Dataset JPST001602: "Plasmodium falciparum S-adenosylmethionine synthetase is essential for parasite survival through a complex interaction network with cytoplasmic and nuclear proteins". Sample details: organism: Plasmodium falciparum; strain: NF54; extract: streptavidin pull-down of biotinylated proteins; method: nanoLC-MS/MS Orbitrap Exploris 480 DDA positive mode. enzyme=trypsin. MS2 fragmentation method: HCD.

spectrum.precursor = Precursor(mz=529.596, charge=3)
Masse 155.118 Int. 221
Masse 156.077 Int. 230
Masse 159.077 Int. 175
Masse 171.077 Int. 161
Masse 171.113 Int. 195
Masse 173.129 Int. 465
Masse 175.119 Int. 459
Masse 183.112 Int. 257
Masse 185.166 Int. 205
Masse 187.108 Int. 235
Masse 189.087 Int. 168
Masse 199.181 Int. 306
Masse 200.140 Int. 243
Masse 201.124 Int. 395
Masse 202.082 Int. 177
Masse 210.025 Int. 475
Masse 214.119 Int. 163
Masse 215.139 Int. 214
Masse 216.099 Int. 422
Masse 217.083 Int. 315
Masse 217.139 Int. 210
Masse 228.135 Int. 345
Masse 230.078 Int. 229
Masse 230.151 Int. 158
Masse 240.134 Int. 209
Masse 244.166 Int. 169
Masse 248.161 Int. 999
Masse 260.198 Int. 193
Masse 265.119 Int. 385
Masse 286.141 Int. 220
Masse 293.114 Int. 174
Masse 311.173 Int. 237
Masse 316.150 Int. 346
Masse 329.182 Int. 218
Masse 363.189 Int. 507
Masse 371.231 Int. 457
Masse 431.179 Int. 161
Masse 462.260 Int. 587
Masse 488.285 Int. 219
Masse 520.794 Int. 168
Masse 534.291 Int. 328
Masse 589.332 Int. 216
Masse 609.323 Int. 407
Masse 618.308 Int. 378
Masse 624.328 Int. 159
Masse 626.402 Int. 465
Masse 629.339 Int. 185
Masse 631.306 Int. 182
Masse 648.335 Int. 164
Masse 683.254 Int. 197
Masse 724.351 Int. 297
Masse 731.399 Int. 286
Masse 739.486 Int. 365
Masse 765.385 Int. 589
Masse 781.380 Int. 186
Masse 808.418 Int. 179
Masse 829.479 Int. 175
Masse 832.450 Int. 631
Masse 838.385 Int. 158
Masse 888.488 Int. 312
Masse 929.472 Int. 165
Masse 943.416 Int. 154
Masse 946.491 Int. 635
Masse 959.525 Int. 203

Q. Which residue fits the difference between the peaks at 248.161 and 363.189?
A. Taking the difference yields 115.028, in agreement with aspartate (D), residue mass 115.027.

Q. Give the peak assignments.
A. 248.16 y2 +TK, 363.19 y3 +D, 462.26 y4 +V, 609.32 y5 +F, 724.35 y6 +D, 838.39 y7 +N, 371.23 b3 +KEI, 534.29 b4 +Y, 648.34 b5 +N, 240.13 b2-H2O, 631.31 b5-NH3, 230.15 a2, 316.15 internal VDT

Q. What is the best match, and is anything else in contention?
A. KEIYNTNDFVDTK [0.99]

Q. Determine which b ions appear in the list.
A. b3, b4 and b5.

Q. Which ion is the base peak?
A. m/z: 248.161 | Ion: y2 | Description: the last 2 residues (TK), charge 1+

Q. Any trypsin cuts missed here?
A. Missed after K1; count 1.

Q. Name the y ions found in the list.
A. y2, y3, y4, y5, y6 and y7.